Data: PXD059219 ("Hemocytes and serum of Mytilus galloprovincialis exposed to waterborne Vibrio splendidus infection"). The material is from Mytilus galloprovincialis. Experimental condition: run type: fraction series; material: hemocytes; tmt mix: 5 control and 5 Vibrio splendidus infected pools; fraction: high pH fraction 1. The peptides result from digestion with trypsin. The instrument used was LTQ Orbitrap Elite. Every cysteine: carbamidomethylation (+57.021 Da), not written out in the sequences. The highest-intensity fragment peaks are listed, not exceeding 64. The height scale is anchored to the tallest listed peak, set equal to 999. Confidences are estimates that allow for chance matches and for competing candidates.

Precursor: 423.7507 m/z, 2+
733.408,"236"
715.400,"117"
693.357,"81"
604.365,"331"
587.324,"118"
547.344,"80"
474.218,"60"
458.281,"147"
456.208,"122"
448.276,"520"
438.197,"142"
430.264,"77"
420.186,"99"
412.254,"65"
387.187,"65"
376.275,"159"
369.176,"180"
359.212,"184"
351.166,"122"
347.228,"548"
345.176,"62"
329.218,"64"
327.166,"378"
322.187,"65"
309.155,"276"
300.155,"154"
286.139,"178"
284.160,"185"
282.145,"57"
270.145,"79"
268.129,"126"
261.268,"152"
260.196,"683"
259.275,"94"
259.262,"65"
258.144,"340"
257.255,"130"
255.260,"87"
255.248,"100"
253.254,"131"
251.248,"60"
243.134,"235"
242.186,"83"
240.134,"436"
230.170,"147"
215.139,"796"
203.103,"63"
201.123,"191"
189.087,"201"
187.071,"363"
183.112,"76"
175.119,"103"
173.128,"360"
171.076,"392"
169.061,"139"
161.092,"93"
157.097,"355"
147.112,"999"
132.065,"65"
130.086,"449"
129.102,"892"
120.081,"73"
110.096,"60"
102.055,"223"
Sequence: IEGVTSLK [0.99]
PTMs: none
Theoretical neutral mass: 845.4858 Da
Precursor mass error: +1.2 ppm
Matched intensity: 57%
Protein match: Large ribosomal subunit protein eL33 (MGAL_10B075712, A0A8B6D618)
Precursor neutral mass: 845.487 Da
Marked peaks:
Imm-E: 102.055
y(1)-H2O: 129.102
y(1)-NH3: 130.086
y(1): 147.112
a(2): 215.139
int(GVT-H2O): 240.134
y(2)-H2O: 242.186
b(2): 243.134
int(GVT): 258.144
y(2): 260.196
int(EGV-H2O): 268.129
b(3)-H2O: 282.145
int(EGV): 286.139
b(3): 300.155
y(3)-H2O: 329.218
int(GVTS): 345.176
y(3): 347.228
int(EGVT): 387.187
y(4)-H2O: 430.264
y(4): 448.276
y(5): 547.344
y(6): 604.365
y(7)-H2O: 715.400
y(7): 733.408